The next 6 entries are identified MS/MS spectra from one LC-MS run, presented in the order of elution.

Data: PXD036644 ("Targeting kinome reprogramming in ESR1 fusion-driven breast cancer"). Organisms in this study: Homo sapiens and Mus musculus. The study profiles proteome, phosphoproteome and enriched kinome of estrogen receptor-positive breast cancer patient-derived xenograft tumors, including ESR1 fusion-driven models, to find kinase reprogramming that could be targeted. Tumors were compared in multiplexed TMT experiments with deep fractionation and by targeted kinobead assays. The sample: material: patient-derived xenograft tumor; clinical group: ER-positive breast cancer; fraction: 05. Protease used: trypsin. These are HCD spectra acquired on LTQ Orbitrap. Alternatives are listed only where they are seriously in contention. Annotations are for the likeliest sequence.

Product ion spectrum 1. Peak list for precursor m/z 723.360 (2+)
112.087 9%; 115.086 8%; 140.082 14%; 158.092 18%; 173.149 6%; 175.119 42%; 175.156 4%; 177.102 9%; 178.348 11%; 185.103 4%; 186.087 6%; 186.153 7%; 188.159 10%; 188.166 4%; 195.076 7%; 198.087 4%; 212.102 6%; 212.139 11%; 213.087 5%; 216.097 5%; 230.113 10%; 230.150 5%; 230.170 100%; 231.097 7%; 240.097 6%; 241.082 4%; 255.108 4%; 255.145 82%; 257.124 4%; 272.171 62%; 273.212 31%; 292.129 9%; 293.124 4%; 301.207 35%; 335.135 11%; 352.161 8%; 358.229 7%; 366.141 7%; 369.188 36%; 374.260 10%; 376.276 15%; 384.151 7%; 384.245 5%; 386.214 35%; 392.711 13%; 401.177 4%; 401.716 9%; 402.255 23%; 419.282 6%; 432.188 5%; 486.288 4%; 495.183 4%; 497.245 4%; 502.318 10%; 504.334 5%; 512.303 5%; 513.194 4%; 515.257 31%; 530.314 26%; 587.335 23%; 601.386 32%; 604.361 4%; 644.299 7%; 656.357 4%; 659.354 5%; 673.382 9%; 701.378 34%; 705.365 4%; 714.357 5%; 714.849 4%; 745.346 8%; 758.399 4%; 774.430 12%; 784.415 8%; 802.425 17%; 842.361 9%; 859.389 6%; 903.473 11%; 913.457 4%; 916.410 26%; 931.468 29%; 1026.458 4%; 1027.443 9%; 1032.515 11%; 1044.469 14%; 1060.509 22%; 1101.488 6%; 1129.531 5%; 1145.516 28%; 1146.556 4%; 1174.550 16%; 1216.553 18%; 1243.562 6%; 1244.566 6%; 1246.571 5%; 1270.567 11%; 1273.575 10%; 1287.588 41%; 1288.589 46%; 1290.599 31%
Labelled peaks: y1+ at 175.119, y2+ at 272.171, y3+ at 386.214, y4+ at 515.257, y5+ at 644.299, y6+ at 745.346, y7+ at 859.389, y8+ at 916.410, y9+ at 1044.469, y10+ at 1145.516, b1+ at 301.207, b2+ at 402.255, b3+ at 530.314, b4+ at 587.335, b5+ at 701.378, b6+ at 802.425, b7+ at 931.468, b8+ at 1060.509, b9+ at 1174.550, y1-NH3+ at 158.092, y2-NH3+ at 255.145, y3-NH3+ at 369.188, y4-H2O+ at 497.245, y7-NH3+ at 842.361, y9-H2O+ at 1026.458, y9-NH3+ at 1027.443, b2-H2O+ at 384.245, b3-H2O+ at 512.303, b6-H2O+ at 784.415, b7-H2O+ at 913.457, a1+ at 273.212, a2+ at 374.260, a3+ at 502.318, a5+ at 673.382, a6+ at 774.430, a7+ at 903.473, a8+ at 1032.515, a9+ at 1146.556, parent-H2O++ at 714.357, parent-NH3++ at 714.849, internal-QG at 186.087, internal-NT-H2O at 198.087, internal-NP at 212.102, internal-TE-H2O at 213.087, internal-NT at 216.097, internal-TQ at 230.113, internal-TE at 231.097, internal-TQGN at 401.177, Imm-R-NH3 at 112.087, tag ion at 230.170
Putative peptide: [TMT6plex]-ATQGNTEENPR
Probability: 0.99
Molecular formula: C55[13C]4H97N18[15N]O23
Intensity explained: 66%
Order taken from the database: none

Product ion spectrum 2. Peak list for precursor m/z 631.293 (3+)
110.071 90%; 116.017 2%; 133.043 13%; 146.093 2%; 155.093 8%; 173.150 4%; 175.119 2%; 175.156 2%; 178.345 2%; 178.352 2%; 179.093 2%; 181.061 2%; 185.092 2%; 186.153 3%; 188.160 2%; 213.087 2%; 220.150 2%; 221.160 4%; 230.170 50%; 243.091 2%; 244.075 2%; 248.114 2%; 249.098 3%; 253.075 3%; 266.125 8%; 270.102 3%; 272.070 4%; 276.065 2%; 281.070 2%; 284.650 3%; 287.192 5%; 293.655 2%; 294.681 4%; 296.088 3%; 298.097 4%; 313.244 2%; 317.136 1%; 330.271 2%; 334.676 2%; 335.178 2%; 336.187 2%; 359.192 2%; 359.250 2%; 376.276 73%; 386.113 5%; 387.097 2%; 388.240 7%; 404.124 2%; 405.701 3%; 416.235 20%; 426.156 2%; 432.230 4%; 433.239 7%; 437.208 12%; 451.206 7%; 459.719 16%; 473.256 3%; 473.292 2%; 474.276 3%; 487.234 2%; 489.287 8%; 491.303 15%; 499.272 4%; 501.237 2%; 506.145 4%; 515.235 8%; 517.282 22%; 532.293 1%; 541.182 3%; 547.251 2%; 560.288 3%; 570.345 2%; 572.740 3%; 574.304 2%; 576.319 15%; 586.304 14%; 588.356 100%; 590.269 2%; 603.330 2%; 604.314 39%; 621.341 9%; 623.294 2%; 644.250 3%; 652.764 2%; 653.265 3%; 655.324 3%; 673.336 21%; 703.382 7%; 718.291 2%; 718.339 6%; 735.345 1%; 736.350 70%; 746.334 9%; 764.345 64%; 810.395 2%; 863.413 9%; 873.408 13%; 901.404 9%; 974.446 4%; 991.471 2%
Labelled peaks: y1+ at 376.276, y2+ at 491.303, y3+ at 588.356, y3++ at 294.681, y4+ at 703.382, y5+ at 863.413, y6+ at 991.471, b1+ at 287.192, b2+ at 416.235, b3+ at 517.282, b4+ at 604.314, b5+ at 764.345, b6+ at 901.404, b6++ at 451.206, b7++ at 515.235, b9++ at 652.764, y1-NH3+ at 359.250, y2-H2O+ at 473.292, y2-NH3+ at 474.276, y3-H2O+ at 570.345, y6-NH3+ at 974.446, y6-H2O++ at 487.234, b3-H2O+ at 499.272, b4-H2O+ at 586.304, b5-H2O+ at 746.334, b9-NH3++ at 644.250, a2+ at 388.240, a3+ at 489.287, a4+ at 576.319, a5+ at 736.350, a6+ at 873.408, internal-DP-CO at 185.092, internal-DP at 213.087, internal-HQ at 266.125, internal-C[Carbamidomethyl]H-CO at 270.102, internal-C[Carbamidomethyl]D at 276.065, internal-C[Carbamidomethyl]H at 298.097, internal-QC[Carbamidomethyl]D at 404.124, internal-C[Carbamidomethyl]HQ at 426.156, internal-HQC[Carbamidomethyl]D at 541.182, Imm-H at 110.071, Imm-C(cam) at 133.043, tag ion at 230.170, b9++ iso1 at 653.265
Putative peptide: [TMT6plex]-GETSC[Carbamidomethyl]HQC[Carbamidomethyl]DPDK[TMT6plex]
Probability: 0.99
Molecular formula: C70[13C]8H124N20[15N]2O28S2
Intensity explained: 79%
Order taken from the database: none

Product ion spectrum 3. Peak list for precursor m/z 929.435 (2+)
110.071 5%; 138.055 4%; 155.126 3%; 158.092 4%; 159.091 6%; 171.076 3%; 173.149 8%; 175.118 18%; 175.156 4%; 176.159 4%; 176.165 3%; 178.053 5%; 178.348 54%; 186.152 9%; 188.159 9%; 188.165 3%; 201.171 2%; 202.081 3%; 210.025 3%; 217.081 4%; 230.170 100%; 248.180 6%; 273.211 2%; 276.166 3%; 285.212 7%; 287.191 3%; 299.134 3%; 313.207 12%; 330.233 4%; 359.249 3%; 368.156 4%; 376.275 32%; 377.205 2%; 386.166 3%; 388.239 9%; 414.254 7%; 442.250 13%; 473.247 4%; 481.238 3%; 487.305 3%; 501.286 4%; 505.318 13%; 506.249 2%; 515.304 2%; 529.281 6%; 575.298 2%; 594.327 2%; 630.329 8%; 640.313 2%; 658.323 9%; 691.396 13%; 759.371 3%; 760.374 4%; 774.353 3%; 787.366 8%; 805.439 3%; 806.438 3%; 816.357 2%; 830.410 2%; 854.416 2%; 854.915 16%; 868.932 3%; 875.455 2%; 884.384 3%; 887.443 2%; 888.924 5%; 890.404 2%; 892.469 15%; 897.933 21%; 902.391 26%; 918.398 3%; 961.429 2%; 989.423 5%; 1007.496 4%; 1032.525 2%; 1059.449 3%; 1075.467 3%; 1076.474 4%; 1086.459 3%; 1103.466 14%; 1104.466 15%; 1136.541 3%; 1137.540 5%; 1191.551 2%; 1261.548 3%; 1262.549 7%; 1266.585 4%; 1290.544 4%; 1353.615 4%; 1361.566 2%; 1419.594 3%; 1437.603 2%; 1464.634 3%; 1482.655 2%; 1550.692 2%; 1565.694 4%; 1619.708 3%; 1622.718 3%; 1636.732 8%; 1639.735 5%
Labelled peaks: y1+ at 376.275, y2+ at 505.318, y3+ at 691.396, y4+ at 805.439, y5+ at 892.469, y6+ at 1007.496, y7+ at 1136.541, b1+ at 377.205, b2+ at 506.249, y1-NH3+ at 359.249, y2-H2O+ at 487.305, y10-NH3+ at 1464.634, b2-CH4SO+ at 442.250, b3-CH4SO+ at 529.281, b4-CH4SO+ at 658.323, b5-CH4SO+ at 787.366, b6-CH4SO+ at 902.391, b7-CH4SO+ at 989.423, b8-CH4SO+ at 1103.466, Imm-W at 159.091, tag ion at 230.170, y4+ iso1 at 806.438, b8-CH4SO+ iso1 at 1104.466
Putative peptide: [TMT6plex]-M[Oxidation]ESEEDSNWEK[TMT6plex]
Probability: 0.99
Molecular formula: C72[13C]8H122N16[15N]2O30S
Intensity explained: 43%
Order taken from the database: S3-E4

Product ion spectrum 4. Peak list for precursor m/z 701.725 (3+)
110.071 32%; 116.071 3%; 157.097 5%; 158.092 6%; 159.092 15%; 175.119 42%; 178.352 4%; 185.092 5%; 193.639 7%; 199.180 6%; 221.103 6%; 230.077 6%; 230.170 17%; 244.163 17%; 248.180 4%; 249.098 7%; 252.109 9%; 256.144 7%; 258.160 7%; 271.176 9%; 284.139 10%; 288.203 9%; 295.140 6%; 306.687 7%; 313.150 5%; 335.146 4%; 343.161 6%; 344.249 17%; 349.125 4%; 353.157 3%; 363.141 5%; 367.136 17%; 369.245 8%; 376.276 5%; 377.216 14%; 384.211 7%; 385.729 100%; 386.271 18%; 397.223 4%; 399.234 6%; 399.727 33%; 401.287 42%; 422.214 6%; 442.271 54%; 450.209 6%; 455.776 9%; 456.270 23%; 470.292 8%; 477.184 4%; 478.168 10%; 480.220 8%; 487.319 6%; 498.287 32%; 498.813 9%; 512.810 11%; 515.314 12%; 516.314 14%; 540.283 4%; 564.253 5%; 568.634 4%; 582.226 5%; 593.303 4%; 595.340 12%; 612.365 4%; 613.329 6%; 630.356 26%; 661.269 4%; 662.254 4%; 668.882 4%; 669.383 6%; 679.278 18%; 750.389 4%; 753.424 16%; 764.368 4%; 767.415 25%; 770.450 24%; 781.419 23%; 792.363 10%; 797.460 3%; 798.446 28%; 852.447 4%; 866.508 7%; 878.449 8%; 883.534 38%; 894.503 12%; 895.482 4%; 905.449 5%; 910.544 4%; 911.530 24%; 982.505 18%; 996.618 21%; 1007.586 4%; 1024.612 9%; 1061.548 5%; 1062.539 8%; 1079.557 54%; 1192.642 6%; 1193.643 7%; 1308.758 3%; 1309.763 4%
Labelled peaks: y1+ at 175.119, y2+ at 288.203, y3+ at 401.287, y4+ at 516.314, y5+ at 630.356, y6+ at 767.415, y6++ at 384.211, y7+ at 895.482, y8+ at 982.505, y9+ at 1079.557, y9++ at 540.283, y10+ at 1192.642, b1+ at 386.271, b1++ at 193.639, b2+ at 515.314, b2++ at 258.160, b3+ at 612.365, b3++ at 306.687, b4+ at 798.446, b4++ at 399.727, b5+ at 911.530, b5++ at 456.270, b6+ at 1024.612, b6++ at 512.810, b9++ at 668.882, y1-NH3+ at 158.092, y2-NH3+ at 271.176, y5-NH3+ at 613.329, y6-NH3+ at 750.389, y7-NH3+ at 878.449, y9-H2O+ at 1061.548, y9-NH3+ at 1062.539, b2-NH3+ at 498.287, b3-NH3+ at 595.340, b4-NH3+ at 781.419, b5-NH3+ at 894.503, b6-NH3+ at 1007.586, a2+ at 487.319, a4+ at 770.450, a5+ at 883.534, a6+ at 996.618, internal-PS-CO at 157.097, internal-PS at 185.092, internal-ND at 230.077, internal-HN at 252.109, internal-PW-CO at 256.144, internal-PW at 284.139, internal-PSQ-H2O at 295.140, internal-PSQ at 313.150, internal-SQH-H2O at 335.146, internal-NDI at 343.161, internal-SQH at 353.157, internal-HND at 367.136, internal-PWL at 397.223, internal-PSQH at 450.209, internal-HNDI at 480.220, internal-PSQHN at 564.253, internal-PSQHND at 679.278, Imm-H at 110.071, Imm-W at 159.092, tag ion at 230.170, b9++ iso1 at 669.383, y10+ iso1 at 1193.643
Putative peptide: [TMT6plex]-REPWLLPSQHNDIIR
Probability: 0.99
Molecular formula: C92[13C]4H152N27[15N]O25
Intensity explained: 69%
Order taken from the database: none

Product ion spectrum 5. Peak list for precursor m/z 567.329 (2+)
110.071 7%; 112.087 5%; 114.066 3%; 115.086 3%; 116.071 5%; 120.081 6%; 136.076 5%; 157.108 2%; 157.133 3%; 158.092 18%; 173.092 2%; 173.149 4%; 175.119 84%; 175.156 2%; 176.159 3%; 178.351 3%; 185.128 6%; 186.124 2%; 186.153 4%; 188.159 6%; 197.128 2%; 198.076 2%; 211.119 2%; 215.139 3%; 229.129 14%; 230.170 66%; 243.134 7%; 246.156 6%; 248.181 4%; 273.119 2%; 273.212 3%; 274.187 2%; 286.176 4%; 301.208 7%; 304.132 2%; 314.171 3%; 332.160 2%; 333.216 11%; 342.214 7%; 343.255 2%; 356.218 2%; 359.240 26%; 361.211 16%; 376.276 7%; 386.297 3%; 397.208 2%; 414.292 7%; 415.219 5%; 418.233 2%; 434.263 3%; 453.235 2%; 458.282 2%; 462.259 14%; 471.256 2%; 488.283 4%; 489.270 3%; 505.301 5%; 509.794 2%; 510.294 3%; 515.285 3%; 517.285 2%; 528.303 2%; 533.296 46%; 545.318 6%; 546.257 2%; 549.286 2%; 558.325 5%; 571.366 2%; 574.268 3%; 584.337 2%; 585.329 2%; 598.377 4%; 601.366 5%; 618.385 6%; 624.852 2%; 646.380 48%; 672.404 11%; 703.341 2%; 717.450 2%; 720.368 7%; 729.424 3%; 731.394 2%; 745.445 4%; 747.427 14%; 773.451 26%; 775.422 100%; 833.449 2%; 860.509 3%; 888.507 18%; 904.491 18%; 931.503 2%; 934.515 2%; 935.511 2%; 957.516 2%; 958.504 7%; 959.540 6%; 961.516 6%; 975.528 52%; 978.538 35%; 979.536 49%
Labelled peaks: y1+ at 175.119, y2+ at 246.156, y3+ at 359.240, y4+ at 488.283, y5+ at 601.366, y6+ at 672.404, y7+ at 773.451, b1+ at 361.211, b2+ at 462.259, b3+ at 533.296, b4+ at 646.380, b5+ at 775.422, b6+ at 888.507, b7+ at 959.540, y1-H2O+ at 157.108, y1-NH3+ at 158.092, y2-NH3+ at 229.129, y3-NH3+ at 342.214, y4-NH3+ at 471.256, y5-NH3+ at 584.337, b3-H2O+ at 515.285, a1+ at 333.216, a2+ at 434.263, a3+ at 505.301, a4+ at 618.385, a5+ at 747.427, a6+ at 860.509, parent-H2O++ at 558.325, internal-AL-CO at 157.133, internal-TA at 173.092, internal-AL at 185.128, internal-LE-CO at 215.139, internal-LE at 243.134, internal-TAL at 286.176, internal-ALE at 314.171, internal-LEL at 356.218, internal-TALE at 415.219, Imm-R-NH3 at 112.087, tag ion at 230.170
Putative peptide: [TMT6plex]-MTALELAR
Probability: 0.99
Molecular formula: C46[13C]4H89N12[15N]O14S
Intensity explained: 64%
Order taken from the database: none

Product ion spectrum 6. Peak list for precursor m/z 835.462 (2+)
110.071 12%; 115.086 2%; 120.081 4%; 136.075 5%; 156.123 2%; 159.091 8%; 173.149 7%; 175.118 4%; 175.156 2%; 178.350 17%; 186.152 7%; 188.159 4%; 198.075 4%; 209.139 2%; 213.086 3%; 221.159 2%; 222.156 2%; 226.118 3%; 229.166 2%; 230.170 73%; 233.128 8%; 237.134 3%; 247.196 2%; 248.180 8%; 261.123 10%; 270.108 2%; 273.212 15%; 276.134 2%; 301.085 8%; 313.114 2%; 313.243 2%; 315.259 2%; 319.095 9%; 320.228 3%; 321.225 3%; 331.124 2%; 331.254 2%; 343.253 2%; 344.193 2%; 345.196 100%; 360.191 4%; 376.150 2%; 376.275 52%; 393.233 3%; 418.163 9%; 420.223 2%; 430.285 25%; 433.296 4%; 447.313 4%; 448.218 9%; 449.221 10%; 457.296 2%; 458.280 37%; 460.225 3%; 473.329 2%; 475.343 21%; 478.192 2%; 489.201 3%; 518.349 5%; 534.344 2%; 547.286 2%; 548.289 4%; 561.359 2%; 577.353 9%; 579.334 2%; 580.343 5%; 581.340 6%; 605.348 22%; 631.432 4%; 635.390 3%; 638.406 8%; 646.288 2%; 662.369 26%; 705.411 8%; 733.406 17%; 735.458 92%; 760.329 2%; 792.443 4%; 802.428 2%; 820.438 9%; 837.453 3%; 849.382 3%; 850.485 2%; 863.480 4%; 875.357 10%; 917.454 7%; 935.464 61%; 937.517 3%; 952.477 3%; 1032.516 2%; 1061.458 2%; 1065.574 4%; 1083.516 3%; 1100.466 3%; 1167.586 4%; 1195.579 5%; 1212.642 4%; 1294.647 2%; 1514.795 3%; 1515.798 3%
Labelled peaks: y1+ at 376.275, y2+ at 475.343, y3+ at 638.406, y4+ at 735.458, y5+ at 850.485, y6+ at 937.517, y8+ at 1065.574, y9+ at 1212.642, b1+ at 345.196, b2+ at 458.280, b3+ at 605.348, b4+ at 662.369, b5+ at 733.406, b6+ at 820.438, b7+ at 935.464, b8+ at 1032.516, b9+ at 1195.579, b10+ at 1294.647, b6-H2O+ at 802.428, b7-H2O+ at 917.454, a2+ at 430.285, a3+ at 577.353, a5+ at 705.411, a6+ at 792.443, a9+ at 1167.586, internal-DP at 213.086, internal-PY-CO at 233.128, internal-PY at 261.123, internal-FGA at 276.134, internal-GASD at 331.124, internal-PYV at 360.191, internal-DPY at 376.150, Imm-F at 120.081, Imm-Y at 136.075, tag ion at 230.170
Putative peptide: [TMT6plex]-DIFGASDPYVK[TMT6plex]
Probability: 0.99
Molecular formula: C72[13C]8H122N14[15N]2O22
Intensity explained: 70%
Order taken from the database: none